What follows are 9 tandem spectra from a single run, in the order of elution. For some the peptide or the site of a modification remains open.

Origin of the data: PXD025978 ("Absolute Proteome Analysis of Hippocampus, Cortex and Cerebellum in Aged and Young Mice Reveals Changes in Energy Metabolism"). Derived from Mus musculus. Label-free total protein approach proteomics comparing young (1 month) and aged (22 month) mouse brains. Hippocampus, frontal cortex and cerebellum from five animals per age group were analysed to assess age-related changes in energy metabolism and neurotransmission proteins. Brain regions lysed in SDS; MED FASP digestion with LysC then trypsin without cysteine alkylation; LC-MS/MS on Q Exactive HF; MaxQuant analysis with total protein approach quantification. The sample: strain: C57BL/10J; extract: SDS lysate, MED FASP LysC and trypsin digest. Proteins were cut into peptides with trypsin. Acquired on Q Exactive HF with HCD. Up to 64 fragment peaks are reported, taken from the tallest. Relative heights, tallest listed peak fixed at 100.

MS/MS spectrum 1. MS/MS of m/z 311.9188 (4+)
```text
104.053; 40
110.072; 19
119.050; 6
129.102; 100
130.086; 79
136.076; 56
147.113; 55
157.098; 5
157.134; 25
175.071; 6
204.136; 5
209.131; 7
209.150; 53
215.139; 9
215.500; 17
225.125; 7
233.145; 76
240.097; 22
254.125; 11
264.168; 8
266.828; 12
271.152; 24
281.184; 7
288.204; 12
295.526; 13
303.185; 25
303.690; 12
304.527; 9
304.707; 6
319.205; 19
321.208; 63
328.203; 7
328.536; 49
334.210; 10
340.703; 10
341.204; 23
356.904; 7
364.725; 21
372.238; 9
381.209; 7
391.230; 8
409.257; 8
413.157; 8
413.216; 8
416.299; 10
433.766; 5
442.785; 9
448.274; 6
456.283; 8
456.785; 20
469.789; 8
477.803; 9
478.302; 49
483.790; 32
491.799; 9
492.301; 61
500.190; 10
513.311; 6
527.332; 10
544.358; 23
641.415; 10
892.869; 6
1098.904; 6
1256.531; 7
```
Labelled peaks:
147.11	y1
416.30	y3
544.36	y4
641.42	y5
321.21	y5++
364.73	y6++
271.15	b2
129.10	y1-H2O
130.09	y1-NH3
527.33	y4-NH3
264.17	y4-NH3++
254.13	b2-NH3
500.19	b4-NH3
104.05	M immonium
Best match: NRMDSPQIRK 99%
Calculated mass: 1243.6455 Da | Precursor mass error: +0.4 ppm | Explained intensity: 36% | Neutral mass: 1243.646 Da

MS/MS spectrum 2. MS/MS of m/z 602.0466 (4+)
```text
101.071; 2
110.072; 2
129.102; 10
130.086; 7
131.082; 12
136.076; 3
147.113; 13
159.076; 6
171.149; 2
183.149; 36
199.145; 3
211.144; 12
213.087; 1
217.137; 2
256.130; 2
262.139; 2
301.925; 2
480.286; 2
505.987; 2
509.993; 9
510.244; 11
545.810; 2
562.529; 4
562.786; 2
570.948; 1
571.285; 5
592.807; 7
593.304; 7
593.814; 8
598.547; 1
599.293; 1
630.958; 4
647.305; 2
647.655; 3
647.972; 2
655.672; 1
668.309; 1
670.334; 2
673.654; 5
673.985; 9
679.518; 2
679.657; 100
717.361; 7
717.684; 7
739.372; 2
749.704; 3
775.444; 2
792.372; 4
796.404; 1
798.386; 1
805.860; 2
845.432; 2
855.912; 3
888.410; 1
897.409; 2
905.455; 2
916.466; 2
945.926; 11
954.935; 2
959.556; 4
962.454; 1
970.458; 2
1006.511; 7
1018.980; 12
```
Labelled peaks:
147.11	y1
262.14	y2
897.41	y7
855.91	y15++
570.95	y15+++
970.46	y17++
647.31	y17+++
1018.98	y18++
679.66	y18+++
749.70	y20+++
562.53	y20++++
159.08	b2
256.13	b3
129.10	y1-H2O
130.09	y1-NH3
739.37	y13-H2O++
131.08	a2
183.15	internal PL-CO
211.14	internal PL
101.07	Q immonium
110.07	H immonium
136.08	Y immonium
Best match: SAPLPNDSQARSGARFHTSYDK 90%
Calculated mass: 2404.1520 Da | Precursor mass error: +2.2 ppm | Explained intensity: 61% | Neutral mass: 2404.157 Da

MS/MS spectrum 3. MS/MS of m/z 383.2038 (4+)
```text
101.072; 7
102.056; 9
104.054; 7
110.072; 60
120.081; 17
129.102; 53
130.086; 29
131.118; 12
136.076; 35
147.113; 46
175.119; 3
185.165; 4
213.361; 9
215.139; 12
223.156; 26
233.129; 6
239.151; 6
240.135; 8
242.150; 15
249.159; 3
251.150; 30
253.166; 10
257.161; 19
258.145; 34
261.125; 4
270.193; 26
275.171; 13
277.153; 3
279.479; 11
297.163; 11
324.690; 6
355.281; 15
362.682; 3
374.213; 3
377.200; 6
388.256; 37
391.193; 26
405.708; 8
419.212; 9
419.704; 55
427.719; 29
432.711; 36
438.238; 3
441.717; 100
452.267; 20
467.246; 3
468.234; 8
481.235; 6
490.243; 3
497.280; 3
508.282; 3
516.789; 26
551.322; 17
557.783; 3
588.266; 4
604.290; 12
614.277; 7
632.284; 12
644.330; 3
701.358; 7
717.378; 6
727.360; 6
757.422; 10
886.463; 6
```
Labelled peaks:
147.11	y1
275.17	y2
388.26	y3
551.32	y4
324.69	y5++
251.15	b2
297.16	b5++
362.68	b6++
391.19	b7++
441.72	b8++
490.24	b9++
419.21	b11+++
129.10	y1-H2O
130.09	y1-NH3
257.16	y2-H2O
258.15	y2-NH3
432.71	b8-H2O++
481.24	b9-H2O++
223.16	a2
233.13	internal PY-CO
242.15	internal LQ
249.16	internal YL-CO
261.13	internal PY
277.15	internal YL
101.07	Q immonium
104.05	M immonium
110.07	H immonium
136.08	Y immonium
Best match: HLADRMGTPYLQK 99%
Calculated mass: 1528.7820 Da | Precursor mass error: +2.6 ppm | Explained intensity: 63% | Neutral mass: 1528.786 Da

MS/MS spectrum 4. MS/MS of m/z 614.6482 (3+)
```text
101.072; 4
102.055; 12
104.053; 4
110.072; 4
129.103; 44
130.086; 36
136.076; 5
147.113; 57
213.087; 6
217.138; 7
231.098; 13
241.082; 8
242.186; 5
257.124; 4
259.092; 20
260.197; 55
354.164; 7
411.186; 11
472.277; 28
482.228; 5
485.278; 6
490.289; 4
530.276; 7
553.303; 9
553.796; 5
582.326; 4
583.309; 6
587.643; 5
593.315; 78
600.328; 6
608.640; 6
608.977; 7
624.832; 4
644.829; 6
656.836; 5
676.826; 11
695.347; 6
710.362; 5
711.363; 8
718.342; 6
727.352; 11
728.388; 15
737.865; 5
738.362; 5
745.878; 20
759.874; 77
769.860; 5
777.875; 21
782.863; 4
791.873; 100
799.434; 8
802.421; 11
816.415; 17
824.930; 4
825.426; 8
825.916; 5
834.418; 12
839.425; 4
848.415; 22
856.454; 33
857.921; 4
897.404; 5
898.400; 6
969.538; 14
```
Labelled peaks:
147.11	y1
260.20	y2
490.29	y4
656.84	y10++
530.28	b4
676.83	b10++
727.35	b11++
791.87	b12++
848.42	b13++
129.10	y1-H2O
130.09	y1-NH3
242.19	y2-H2O
472.28	y4-H2O
624.83	y10-CH4SO++
718.34	b11-H2O++
782.86	b12-H2O++
217.14	a2
593.32	prec-CH4SO+++
608.64	prec-H2O+++
608.98	prec-NH3+++
101.07	Q immonium
102.06	E immonium
104.05	M immonium
136.08	Y immonium
Best match: MIREYRQM(ox)VETELK 85%
Calculated mass: 1840.9175 Da | Precursor mass error: +2.8 ppm | Explained intensity: 55% | Neutral mass: 1840.923 Da

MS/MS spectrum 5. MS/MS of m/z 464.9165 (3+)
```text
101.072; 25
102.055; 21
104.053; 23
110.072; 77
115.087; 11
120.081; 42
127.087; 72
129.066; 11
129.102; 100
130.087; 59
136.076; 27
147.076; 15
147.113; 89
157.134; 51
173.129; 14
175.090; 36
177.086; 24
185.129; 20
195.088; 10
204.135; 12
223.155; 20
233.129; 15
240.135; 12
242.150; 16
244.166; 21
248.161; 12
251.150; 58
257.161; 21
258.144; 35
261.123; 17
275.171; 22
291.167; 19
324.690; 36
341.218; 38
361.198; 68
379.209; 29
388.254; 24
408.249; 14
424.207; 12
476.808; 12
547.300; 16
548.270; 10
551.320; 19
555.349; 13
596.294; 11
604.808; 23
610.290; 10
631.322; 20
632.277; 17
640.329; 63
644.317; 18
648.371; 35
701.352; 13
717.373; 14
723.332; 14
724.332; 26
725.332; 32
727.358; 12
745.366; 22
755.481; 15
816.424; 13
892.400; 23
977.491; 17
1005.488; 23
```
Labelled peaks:
147.11	y1
275.17	y2
388.25	y3
257.16	b2
251.15	b4++
424.21	b7++
1005.49	b9
129.10	y1-H2O
130.09	y1-NH3
258.14	y2-NH3
240.14	b2-NH3
120.08	b2-H2O++
101.07	a1
977.49	a9
104.05	M immonium
Best match: QKIMAQM(ox)SALQK 65%; or QKIM(ox)AQMSALQK 35%
The site of the modification is ambiguous.
Neutral mass: 1391.728 Da

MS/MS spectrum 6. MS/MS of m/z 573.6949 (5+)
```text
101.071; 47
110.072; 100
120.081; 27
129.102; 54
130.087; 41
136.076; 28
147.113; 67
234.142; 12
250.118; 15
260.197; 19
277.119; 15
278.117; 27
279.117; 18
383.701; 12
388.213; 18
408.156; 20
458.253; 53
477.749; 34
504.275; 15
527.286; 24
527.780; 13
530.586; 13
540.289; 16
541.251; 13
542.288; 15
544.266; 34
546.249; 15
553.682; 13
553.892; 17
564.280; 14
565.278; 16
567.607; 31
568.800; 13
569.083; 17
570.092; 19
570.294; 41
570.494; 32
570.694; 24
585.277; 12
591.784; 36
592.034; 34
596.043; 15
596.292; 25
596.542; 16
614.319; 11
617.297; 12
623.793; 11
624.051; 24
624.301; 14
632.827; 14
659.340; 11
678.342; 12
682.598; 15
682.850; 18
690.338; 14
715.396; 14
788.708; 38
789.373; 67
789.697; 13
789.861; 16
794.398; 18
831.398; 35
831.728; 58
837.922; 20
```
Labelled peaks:
147.11	y1
260.20	y2
794.40	y13++
837.92	y14++
477.75	b8++
527.29	b9++
546.25	b14+++
788.71	b20+++
831.40	b21+++
129.10	y1-H2O
130.09	y1-NH3
570.09	prec-H2O^5
570.29	prec-NH3^5
101.07	Q immonium
110.07	H immonium
120.08	F immonium
570.49	prec-NH3^5 M+1
570.69	prec-NH3^5 M+2
831.73	b21+++ M+1
Best match: HAVRQSFQVHSDEDNSERIQQIIK 90%
Calculated mass: 2863.4325 Da | Precursor mass error: +2.0 ppm | Explained intensity: 45% | Neutral mass: 2863.438 Da

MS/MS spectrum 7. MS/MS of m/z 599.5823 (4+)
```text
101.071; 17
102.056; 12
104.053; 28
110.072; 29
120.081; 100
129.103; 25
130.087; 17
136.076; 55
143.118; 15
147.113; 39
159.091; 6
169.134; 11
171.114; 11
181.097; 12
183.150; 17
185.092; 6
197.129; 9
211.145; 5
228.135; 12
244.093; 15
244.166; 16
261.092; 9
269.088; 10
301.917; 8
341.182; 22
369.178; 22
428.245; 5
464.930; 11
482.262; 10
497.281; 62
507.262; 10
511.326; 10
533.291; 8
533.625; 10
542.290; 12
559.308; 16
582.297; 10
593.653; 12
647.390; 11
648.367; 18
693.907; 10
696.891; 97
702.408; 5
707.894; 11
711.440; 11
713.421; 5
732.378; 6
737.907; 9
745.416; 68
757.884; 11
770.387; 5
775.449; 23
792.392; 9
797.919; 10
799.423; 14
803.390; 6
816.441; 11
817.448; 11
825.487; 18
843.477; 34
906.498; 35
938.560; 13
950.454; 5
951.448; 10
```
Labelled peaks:
542.29	y9++
648.37	y11++
696.89	y12++
464.93	y12+++
745.42	y13++
497.28	y13+++
185.09	b2
647.39	b6
775.45	b7
906.50	b8
101.07	Q immonium
102.06	E immonium
104.05	M immonium
110.07	H immonium
Best match: SPLHLVQMPPVIVETARSHQR 90%
Calculated mass: 2394.2954 Da | Precursor mass error: +1.9 ppm | Explained intensity: 37% | Neutral mass: 2394.300 Da

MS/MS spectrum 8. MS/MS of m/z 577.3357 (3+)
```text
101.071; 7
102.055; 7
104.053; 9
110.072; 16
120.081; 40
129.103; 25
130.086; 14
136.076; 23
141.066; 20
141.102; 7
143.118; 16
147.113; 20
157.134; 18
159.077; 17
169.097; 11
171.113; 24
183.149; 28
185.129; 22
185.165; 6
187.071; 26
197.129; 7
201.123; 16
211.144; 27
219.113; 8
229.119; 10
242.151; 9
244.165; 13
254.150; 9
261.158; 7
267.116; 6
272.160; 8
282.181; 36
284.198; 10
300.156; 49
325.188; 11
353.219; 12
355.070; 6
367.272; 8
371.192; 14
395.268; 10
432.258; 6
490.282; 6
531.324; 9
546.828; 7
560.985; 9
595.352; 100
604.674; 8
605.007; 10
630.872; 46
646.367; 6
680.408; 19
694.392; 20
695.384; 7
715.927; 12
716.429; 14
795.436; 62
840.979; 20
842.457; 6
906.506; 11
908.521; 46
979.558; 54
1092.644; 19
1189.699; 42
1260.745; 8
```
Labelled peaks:
147.11	y1
432.26	y3
531.32	y4
694.39	y5
795.44	y6
908.52	y7
979.56	y8
490.28	y8++
1092.64	y9
546.83	y9++
1189.70	y10
595.35	y10++
1260.75	y11
630.87	y11++
680.41	y12++
715.93	y13++
187.07	b2
300.16	b3
371.19	b4
129.10	y1-H2O
130.09	y1-NH3
159.08	a2
272.16	a3
141.10	internal AP-CO
143.12	internal AV-CO
157.13	internal LA-CO
169.10	internal AP
171.11	internal AV
183.15	internal PL-CO
185.13	internal LA
201.12	internal DL-CO
211.14	internal PL
229.12	internal DL
242.15	internal AVA
282.18	internal APL
284.20	internal LAV
353.22	internal APLA
395.27	internal PLAI
102.06	E immonium
136.08	Y immonium
716.43	y13++ M+1
Best match: ADLAVAPLAITYVREK 99%
Calculated mass: 1728.9774 Da | Precursor mass error: +4.5 ppm | Explained intensity: 79% | Neutral mass: 1728.985 Da

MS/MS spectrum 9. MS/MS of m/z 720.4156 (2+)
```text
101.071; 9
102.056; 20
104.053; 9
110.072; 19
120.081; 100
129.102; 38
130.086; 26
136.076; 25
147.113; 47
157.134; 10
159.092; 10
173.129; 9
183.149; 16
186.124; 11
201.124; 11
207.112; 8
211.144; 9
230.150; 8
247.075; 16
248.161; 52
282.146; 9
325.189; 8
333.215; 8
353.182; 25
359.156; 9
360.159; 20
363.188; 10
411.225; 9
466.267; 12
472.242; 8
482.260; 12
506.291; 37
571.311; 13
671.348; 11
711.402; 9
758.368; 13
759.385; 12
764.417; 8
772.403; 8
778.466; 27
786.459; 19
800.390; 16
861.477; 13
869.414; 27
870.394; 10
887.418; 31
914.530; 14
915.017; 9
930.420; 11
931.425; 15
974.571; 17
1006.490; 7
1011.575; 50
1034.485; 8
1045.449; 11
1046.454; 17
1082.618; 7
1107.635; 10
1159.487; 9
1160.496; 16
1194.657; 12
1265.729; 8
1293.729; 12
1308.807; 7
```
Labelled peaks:
147.11	y1
333.22	y3
861.48	y8
974.57	y9
282.15	b3
353.18	b4
466.27	b5
1107.64	b11
1194.66	b12
1293.73	b13
129.10	y1-H2O
130.09	y1-NH3
325.19	a4
1265.73	a13
711.40	prec-H2O++
101.07	Q immonium
102.06	E immonium
Best match: (pyro)-QGIALLSRVGESVK 99%
Calculated mass: 1438.8144 Da | Precursor mass error: +1.6 ppm | Explained intensity: 26% | Neutral mass: 1438.817 Da